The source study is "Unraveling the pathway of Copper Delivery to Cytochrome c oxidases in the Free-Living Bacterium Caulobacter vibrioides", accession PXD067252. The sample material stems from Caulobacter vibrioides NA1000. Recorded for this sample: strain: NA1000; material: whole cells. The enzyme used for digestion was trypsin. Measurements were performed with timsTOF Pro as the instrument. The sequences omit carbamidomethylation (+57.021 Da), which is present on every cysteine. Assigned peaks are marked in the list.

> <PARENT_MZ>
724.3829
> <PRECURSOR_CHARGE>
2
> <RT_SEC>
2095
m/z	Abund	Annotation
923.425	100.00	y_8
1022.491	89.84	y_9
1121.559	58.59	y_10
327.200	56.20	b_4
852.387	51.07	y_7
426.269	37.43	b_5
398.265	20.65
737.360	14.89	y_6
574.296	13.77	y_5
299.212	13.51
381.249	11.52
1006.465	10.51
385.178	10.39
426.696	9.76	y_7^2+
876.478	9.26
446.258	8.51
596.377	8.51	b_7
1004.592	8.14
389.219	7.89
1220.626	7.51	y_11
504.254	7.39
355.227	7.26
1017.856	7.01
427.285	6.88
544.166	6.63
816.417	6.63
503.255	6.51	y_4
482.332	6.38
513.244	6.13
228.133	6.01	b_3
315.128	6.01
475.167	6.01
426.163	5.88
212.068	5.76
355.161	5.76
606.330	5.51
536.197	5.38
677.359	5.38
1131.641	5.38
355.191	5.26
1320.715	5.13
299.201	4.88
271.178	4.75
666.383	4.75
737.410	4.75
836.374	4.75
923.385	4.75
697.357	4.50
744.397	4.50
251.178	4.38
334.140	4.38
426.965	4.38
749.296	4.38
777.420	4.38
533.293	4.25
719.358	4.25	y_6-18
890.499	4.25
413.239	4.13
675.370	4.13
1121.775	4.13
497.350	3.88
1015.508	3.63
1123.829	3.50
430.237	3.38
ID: GAVVVVADYADNVR - 99%
Modifications: none; Molecular formula: C63H102N18O21; Monoisotopic mass: 1446.7467 Da; Share of listed intensity explained: 60%; Bonds covered: 8 of 13; Species: Caulobacter vibrioides; Measured neutral mass: 1446.751 Da; Order not fixed by the main ion series: G1-V3, D11-R14
Looks chimeric with: GQEEIITAASADLK (2+, m/z 723.38): 315.128 [b_3], 446.258 [y_4], 533.293 [y_5], 675.370 [y_7]